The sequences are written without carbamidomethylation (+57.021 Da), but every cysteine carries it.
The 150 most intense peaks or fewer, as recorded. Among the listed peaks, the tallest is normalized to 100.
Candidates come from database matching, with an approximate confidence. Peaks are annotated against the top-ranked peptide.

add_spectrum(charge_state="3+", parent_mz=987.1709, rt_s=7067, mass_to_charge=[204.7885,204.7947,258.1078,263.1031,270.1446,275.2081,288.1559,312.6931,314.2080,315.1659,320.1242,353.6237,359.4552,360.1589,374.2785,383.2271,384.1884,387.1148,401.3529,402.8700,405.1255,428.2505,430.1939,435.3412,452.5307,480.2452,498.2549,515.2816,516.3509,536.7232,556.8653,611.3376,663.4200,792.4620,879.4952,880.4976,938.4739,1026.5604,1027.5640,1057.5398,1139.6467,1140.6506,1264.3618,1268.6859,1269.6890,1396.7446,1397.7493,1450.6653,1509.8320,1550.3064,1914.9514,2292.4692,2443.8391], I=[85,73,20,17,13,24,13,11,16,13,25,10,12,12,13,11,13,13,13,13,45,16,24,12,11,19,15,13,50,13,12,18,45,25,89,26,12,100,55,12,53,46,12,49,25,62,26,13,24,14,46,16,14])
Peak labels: y2 275.2081 | y5 516.3509 | y6 663.4200 | y7 792.4620 | y8 879.4952 | y9 1026.5604 | y10 1139.6467 | y11 1268.6859 | y12 1396.7446 | y13 1509.8320 | b3 314.2080 | b5 515.2816 | b14 1450.6653 | b4-18 383.2271 | b5-17 498.2549 | b6-17 611.3376 | QE internal 258.1078 | DF internal 263.1031 | SIS-18 internal 270.1446 | SIS internal 288.1559 | ISN internal 315.1659 | DFG internal 320.1242 | SDSD internal 405.1255 | ISNL internal 428.2505 | SNLD internal 430.1939 | y8 M+1 880.4976 | y9 M+1 1027.5640 | y10 M+1 1140.6506 | y11 M+1 1269.6890 | y12 M+1 1397.7493
Proposed sequence: LSISNLDFGVSDSDIQELFSEFGALKK
Est. probability: 0.90
Also possible: none close
Modifications: none; Share of listed intensity explained: 68%; Backbone bonds with an ion: 12 of 26; Residues whose order the peaks leave open: L1-I3, S4-N5, L6-D14, G23-L25

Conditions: The peptides result from digestion with trypsin. The mass spectrometer was Q Exactive.